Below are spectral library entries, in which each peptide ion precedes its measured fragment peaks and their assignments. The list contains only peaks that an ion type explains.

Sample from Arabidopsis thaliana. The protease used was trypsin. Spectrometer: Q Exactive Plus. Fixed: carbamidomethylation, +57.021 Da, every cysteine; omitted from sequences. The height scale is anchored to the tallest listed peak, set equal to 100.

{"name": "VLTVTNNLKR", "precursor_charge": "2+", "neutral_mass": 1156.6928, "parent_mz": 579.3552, "productMz": [158.091, 175.119, 185.165, 213.160, 296.198, 314.210, 473.280, 529.816, 644.386, 745.421, 844.491, 945.552], "intensity": [14.30, 53.43, 100.00, 55.39, 18.29, 19.39, 19.39, 13.08, 17.42, 70.07, 33.50, 90.07], "annotation": ["y1-17", "y1", "a2", "b2", "b3-18", "b3", "y8^2", "y9^2", "y5", "y6", "y7", "y8"]}
Probability correct: 0.99

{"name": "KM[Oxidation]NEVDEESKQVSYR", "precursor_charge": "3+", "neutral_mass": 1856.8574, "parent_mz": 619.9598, "productMz": [102.056, 136.076, 158.091, 175.119, 212.140, 425.215, 434.238, 524.286, 554.281, 563.274, 598.626, 598.958, 652.340, 733.310, 780.432, 791.864, 792.367, 867.469], "intensity": [30.90, 48.60, 17.83, 67.17, 16.71, 51.69, 22.87, 61.83, 17.93, 16.07, 20.79, 27.41, 100.00, 17.02, 20.97, 16.05, 17.02, 24.97], "annotation": ["E immonium", "Y immonium", "y1-17", "y1", "b2-64", "y3", "y7^2", "y4", "y9-18^2", "y9^2", "precursor-64^3", "precursor-64^3 M+1", "y5", "b6", "y6", "y13^2", "y13^2 M+1", "y7"]}
Probability correct: 0.99

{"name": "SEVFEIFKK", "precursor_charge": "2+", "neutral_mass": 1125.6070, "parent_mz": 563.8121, "productMz": [102.055, 120.080, 129.103, 130.087, 147.112, 189.086, 217.081, 219.148, 247.145, 275.208, 276.169, 277.119, 316.151, 376.187, 390.201, 422.277, 489.271, 535.354, 592.257, 646.388, 664.404, 811.477, 910.536], "intensity": [4.07, 20.68, 33.30, 8.57, 12.35, 59.96, 100.00, 7.82, 5.41, 12.28, 13.83, 10.93, 13.22, 7.74, 8.17, 13.77, 2.00, 11.83, 1.99, 2.00, 17.38, 39.11, 24.01], "annotation": ["E immonium", "F immonium", "y1-18", "y1-17", "y1", "a2", "b2", "int VF-28", "int VF", "y2", "int FK", "int FE", "b3", "int EVF", "int FEI", "y3", "int VFEI", "y4", "b5", "y5-18", "y5", "y6", "y7"]}
Probability correct: 0.99

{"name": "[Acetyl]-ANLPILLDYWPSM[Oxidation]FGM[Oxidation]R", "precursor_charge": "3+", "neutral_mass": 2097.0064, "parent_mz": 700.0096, "productMz": [114.055, 120.081, 136.076, 159.092, 175.119, 183.149, 199.180, 211.143, 227.173, 228.098, 313.186, 324.227, 341.178, 342.203, 429.187, 437.311, 438.232, 526.238, 551.325, 552.341, 664.402, 760.310, 793.367, 857.365, 979.445, 1043.455, 1257.540], "intensity": [47.92, 16.00, 19.38, 82.76, 5.91, 35.74, 5.59, 41.28, 7.96, 100.00, 29.22, 31.54, 36.18, 9.26, 11.57, 9.21, 3.61, 5.71, 10.27, 27.05, 6.24, 7.70, 48.63, 56.64, 11.27, 8.14, 5.75], "annotation": ["b1", "F immonium", "Y immonium", "W immonium", "y1", "int LP-28", "int IL-28", "int LP", "int IL", "b2", "a3", "int LPI", "b3", "int LLD", "y7^2", "int LPIL", "b4", "y4", "b5", "int PILLD", "b6", "y6", "y7-64", "y7", "y8-64", "y8", "y10-64"]}
Probability correct: 0.99

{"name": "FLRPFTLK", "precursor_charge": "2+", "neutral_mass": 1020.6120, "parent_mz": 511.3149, "productMz": [120.081, 129.102, 130.086, 147.112, 233.164, 260.196, 417.260, 661.376, 744.414, 762.420, 875.507], "intensity": [85.84, 100.00, 75.10, 98.88, 20.85, 27.73, 15.89, 12.66, 25.78, 45.14, 28.17], "annotation": ["F immonium", "y1-18", "y1-17", "y1", "a2", "y2", "b3", "b5", "b6-18", "b6", "b7"]}
Probability correct: 0.99